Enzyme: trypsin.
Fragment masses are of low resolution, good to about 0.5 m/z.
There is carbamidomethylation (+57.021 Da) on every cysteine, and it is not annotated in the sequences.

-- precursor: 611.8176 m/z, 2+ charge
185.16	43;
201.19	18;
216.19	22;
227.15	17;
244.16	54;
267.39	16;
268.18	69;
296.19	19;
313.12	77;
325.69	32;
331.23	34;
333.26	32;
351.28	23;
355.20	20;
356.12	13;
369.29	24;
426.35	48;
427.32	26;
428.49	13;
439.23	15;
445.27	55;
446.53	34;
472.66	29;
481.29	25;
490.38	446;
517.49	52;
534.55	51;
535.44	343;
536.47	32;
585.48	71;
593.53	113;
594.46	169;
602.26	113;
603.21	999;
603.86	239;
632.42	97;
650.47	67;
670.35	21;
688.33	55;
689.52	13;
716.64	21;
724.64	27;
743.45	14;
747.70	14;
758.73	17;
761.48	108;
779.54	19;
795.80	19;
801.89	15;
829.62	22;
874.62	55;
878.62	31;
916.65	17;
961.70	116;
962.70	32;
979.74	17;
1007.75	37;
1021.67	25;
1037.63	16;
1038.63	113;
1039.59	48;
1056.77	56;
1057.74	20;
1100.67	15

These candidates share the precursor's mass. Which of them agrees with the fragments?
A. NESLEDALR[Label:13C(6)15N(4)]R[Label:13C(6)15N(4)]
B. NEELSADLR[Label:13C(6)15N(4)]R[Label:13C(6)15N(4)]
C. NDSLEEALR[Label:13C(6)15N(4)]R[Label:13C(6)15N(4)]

The answer is A. The counts of b and y ions that match are 13 for A, 9 for B and 5 for C.

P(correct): 0.99
Identified fragments:
y1	185.16
a2	216.19
b2-NH3	227.15
b2	244.16
b3-H2O	313.12
b3	331.23
y2-H2O	333.26
y2	351.28
b4-H2O	426.35
y8 2+	490.38
y4-H2O	517.49
y4	535.44
y4 isotope	536.47
parent-H2O 2+	603.21
y5-H2O	632.42
y5	650.47
b6-H2O	670.35
b6	688.33
b6 isotope	689.52
y6-H2O	761.48
y7-H2O	874.62
y8-H2O	961.70
y8-H2O isotope	962.70
b9-NH3	1021.67
b9	1038.63
b9 isotope	1039.59